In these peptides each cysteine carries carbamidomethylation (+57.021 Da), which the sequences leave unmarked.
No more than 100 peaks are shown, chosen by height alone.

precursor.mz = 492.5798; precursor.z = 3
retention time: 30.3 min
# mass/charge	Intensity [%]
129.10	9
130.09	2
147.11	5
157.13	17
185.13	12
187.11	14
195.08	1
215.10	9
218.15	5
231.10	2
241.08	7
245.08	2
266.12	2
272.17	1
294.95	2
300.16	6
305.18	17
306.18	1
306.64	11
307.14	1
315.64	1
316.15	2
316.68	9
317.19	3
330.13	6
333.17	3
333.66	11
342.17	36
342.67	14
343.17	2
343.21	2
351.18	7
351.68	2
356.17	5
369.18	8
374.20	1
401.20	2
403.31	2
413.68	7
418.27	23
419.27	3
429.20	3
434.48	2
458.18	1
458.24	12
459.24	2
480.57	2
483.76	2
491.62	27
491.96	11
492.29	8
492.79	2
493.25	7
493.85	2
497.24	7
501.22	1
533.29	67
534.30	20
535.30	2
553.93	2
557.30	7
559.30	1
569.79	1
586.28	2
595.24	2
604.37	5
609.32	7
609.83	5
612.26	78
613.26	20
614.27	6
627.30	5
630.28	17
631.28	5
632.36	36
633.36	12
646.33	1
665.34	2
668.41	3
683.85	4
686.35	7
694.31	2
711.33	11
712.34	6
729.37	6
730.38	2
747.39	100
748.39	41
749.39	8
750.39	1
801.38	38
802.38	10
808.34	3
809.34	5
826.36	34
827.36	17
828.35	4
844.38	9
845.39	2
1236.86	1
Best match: EEKQDVDVDLSAK
Confidence: 0.99
Formula: C61H102N16O26
Monoisotopic mass: 1474.7151 Da
Order not shown by the fragments: K3-D5
Interpreted peaks:
* 129.10 = y1-H2O
* 130.09 = y1-NH3
* 147.11 = y1
* 187.11 = int(DV-CO)
* 215.10 = int(DV)
* 218.15 = y2
* 231.10 = a2
* 241.08 = b2-H2O
* 305.18 = y3
* 306.18 = y3 isotope
* 306.64 = b5-H2O 2+
* 307.14 = b5-H2O 2+ isotope
* 315.64 = b5 2+
* 316.15 = int(DLS)
* 316.68 = y6 2+
* 317.19 = y6 2+ isotope
* 330.13 = int(DVD)
* 356.17 = b6-H2O 2+
* 369.18 = b3-H2O
* 374.20 = y7 2+
* 413.68 = b7-H2O 2+
* 418.27 = y4
* 419.27 = y4 isotope
* 497.24 = b4-H2O
* 533.29 = y5
* 534.30 = y5 isotope
* 535.30 = y5 2nd isotope
* 586.28 = b10 2+
* 609.32 = y11 2+
* 609.83 = y11 2+ isotope
* 612.26 = b5-H2O
* 613.26 = b5-H2O isotope
* 614.27 = b5-H2O 2nd isotope
* 630.28 = b5
* 631.28 = b5 isotope
* 632.36 = y6
* 633.36 = y6 isotope
* 665.34 = y12-NH3 2+
* 711.33 = b6-H2O
* 712.34 = b6-H2O isotope
* 747.39 = y7
* 748.39 = y7 isotope
* 749.39 = y7 2nd isotope
* 750.39 = y7 3rd isotope
* 826.36 = b7-H2O
* 827.36 = b7-H2O isotope
* 844.38 = b7
Likely also present: ALDEVDAPR, 2+, precursor 493.25. Ions: b2 185.13, y2 272.17, b3 300.16, y3 343.21, b4 429.20, y4 458.24, y5 557.30, y6 686.35, y7 801.38

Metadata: The origin of the sample is Homo sapiens. Protein cleavage by trypsin. For these spectra the fragmentation method was HCD.